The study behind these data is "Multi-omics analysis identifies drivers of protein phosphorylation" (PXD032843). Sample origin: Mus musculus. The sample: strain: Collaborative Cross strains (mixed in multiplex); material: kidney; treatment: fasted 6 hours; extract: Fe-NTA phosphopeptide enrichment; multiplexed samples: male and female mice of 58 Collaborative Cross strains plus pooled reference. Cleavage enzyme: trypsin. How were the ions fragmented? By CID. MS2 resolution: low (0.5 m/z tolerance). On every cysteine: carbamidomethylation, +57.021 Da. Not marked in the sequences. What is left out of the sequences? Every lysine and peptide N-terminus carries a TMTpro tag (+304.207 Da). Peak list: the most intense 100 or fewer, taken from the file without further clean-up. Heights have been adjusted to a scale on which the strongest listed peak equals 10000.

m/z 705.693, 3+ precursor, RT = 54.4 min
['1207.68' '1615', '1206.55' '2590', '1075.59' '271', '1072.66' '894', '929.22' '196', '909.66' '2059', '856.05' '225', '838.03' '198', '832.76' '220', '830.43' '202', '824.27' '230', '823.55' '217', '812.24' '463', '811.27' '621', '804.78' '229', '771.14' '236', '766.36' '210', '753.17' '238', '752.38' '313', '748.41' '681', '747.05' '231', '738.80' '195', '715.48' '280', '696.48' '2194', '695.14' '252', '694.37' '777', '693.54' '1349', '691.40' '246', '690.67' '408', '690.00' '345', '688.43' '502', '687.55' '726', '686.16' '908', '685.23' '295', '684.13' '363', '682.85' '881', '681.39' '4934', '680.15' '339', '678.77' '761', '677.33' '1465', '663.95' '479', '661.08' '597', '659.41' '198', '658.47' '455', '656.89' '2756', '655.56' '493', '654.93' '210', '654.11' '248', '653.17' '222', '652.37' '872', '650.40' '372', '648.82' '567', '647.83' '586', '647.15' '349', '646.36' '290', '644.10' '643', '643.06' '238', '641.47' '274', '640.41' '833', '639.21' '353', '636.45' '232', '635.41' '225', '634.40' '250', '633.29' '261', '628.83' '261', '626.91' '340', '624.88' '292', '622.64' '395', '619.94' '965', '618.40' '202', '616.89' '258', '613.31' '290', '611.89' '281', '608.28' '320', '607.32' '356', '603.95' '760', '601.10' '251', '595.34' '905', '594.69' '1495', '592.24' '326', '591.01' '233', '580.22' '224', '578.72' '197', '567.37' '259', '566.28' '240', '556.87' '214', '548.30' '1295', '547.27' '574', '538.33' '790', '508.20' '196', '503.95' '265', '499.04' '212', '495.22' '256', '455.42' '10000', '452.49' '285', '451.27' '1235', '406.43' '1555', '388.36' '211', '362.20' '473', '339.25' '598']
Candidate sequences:
1) LSCPEDSLPPS(ph)PK (confidence 0.99)
Modifications: phosphorylation on S11; Elemental formula: C77[13C]14H150N17[15N]4O31PS; Matched intensity: 33%; Cleavages seen: 5 of 12; Source protein: Transforming, acidic coiled-coil containing protein 2 (Tacc2, E9Q8T1); Organism: Mus musculus
Labelled peaks:
y5 2+	455.42
b8	1206.55
y5	909.66
b8 isotope	1207.68
b8-H2O 2+	594.69
y9 2+	677.33
y2	548.30
y1	451.27
b9 2+	652.37